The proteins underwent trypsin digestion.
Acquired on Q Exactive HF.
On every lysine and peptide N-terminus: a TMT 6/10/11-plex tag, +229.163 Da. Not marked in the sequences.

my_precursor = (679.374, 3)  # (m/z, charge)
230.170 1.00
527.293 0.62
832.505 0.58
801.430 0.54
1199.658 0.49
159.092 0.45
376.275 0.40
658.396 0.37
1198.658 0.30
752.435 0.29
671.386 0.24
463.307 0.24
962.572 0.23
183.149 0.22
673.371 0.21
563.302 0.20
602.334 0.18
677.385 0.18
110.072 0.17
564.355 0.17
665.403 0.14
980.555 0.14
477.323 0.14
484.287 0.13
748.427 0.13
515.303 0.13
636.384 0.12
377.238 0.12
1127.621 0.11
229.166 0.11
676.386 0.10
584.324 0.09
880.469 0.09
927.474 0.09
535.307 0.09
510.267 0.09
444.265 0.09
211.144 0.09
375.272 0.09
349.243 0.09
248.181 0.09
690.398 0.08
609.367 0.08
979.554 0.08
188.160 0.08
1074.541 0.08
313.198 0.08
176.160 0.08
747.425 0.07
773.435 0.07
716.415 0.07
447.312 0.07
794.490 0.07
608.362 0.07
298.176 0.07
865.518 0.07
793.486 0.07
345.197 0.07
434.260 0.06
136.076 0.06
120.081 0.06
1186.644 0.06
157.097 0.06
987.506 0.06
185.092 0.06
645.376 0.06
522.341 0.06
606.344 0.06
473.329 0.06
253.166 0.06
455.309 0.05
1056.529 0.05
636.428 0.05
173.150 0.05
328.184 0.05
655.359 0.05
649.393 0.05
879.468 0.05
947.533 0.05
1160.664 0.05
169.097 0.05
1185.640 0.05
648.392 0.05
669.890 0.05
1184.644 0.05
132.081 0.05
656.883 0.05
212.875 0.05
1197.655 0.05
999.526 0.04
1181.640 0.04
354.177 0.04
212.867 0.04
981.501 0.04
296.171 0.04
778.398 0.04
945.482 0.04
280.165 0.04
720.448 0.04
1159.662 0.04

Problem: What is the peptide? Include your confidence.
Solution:
1. DVASAQWSPLSTTSK [99%]

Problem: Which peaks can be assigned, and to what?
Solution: immonium W (159.092); whole tag (230.170); internal-SPL-H2O (280.165); internal-SPL (298.176); b1 (345.197); y1 (376.275); b2 (444.265); y2 (463.307); b3 (515.303); y3 (564.355); b4-H2O (584.324); b4 (602.334); a5 (645.376); b5-H2O (655.359); y4 (665.403); b5 (673.371); y5 (752.435); a6 (773.435); b6 (801.430); y6 (865.518); y7 (962.572); b7 (987.506); b8-H2O (1056.529); b8 (1074.541)
Probably co-isolated: FGELAMTK/2 at m/z 677.89, with b2 (434.260); y2 (477.323); b3 (563.302); y3 (608.362); b4 (676.386); b5 (747.425)